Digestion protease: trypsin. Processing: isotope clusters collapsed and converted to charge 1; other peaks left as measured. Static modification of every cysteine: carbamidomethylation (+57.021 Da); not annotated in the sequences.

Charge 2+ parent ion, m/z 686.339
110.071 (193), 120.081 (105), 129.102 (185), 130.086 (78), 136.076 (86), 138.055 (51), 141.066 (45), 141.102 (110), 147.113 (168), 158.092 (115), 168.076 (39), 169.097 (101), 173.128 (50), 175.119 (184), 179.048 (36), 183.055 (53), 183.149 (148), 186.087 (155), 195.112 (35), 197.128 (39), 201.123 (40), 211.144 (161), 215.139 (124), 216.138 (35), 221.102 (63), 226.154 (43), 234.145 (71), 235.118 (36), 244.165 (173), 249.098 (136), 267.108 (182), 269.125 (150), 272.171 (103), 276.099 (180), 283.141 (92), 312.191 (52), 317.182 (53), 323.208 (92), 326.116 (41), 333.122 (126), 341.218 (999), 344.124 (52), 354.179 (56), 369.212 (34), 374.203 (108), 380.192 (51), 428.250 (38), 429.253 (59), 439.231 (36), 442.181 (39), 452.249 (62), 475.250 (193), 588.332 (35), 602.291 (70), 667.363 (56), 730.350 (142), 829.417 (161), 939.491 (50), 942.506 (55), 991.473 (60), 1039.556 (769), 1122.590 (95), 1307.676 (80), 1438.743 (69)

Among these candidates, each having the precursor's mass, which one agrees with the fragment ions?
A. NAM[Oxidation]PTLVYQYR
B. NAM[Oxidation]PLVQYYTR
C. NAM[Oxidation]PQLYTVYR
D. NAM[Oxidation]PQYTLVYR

Choose B, NAM[Oxidation]PLVQYYTR.

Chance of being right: 99%
Peaks accounted for: y1 = 175.119; y3 = 439.231; y4 = 602.291; y5 = 730.350; y6 = 829.417; y7 = 942.506; y8 = 1039.556; b2 = 186.087; b3 = 333.122; y9-CH4SO = 1122.590; b2-H2O = 168.076; b3-CH4SO = 269.125; a2 = 158.092; int. LVQ = 341.218; imm. Y = 136.076